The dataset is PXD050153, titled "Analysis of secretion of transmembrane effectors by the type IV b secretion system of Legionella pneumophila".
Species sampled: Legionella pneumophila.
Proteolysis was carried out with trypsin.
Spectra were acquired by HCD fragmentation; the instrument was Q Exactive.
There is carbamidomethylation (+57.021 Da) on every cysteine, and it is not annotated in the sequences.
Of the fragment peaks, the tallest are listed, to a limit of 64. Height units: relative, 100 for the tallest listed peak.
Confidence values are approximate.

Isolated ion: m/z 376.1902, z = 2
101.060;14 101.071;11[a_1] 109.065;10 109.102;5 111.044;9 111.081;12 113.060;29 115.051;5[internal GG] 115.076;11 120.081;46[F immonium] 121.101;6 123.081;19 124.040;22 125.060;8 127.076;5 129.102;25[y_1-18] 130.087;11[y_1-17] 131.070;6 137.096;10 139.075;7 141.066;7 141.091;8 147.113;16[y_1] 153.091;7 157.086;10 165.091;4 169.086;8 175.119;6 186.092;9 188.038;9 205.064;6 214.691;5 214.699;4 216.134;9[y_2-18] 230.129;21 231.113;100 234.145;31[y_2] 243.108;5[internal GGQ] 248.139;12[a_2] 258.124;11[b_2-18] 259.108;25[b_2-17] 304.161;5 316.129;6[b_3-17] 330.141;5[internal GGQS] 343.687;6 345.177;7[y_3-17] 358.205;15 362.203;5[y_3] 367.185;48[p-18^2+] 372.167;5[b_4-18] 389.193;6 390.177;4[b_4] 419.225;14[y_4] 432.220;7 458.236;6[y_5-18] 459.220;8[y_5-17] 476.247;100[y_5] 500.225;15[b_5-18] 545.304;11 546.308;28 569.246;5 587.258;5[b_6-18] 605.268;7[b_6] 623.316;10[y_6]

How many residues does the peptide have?
Number of residues: 7.

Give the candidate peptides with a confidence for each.
QFGGQSK, 0.99